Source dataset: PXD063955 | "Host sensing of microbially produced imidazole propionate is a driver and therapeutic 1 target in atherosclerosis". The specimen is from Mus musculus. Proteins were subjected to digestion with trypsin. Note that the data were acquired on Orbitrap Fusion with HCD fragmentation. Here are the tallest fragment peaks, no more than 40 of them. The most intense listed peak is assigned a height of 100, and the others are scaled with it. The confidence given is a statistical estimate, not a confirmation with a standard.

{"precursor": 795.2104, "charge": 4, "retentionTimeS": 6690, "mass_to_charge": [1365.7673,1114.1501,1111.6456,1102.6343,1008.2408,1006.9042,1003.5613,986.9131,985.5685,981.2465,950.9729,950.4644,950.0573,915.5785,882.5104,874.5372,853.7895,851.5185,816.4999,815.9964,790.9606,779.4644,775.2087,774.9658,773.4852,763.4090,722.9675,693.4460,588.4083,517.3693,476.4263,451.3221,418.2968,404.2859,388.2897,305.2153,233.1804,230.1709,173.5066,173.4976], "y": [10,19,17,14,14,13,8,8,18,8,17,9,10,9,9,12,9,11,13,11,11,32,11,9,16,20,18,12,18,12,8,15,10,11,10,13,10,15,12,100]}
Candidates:
  (tmtpro)-VLAGQTLDINM(ox)AGEPK(tmtpro)PNRPK(tmtpro) (prob. 99%)
Formula: C121[13C]21H240N32[15N]6O40S
Mass error: -1.1 ppm
Share of listed intensity explained: 30%
Bonds covered: 11 of 20
Source protein: RNA-binding protein Raly (Raly, Q64012)
Species: Mus musculus
Observed mass: 3176.812 Da
Ion assignments: 588.41 = b3; 722.97 = y7++; 773.49 = b5; 451.32 = y1; 1102.63 = b8; 816.50 = y9++ M+1; 305.22 = cleaved tag; 517.37 = b2; 874.54 = b6; 404.29 = b1; 816.00 = y9++; 851.52 = y10++; 790.96 = precursor-NH3++++; 915.58 = y5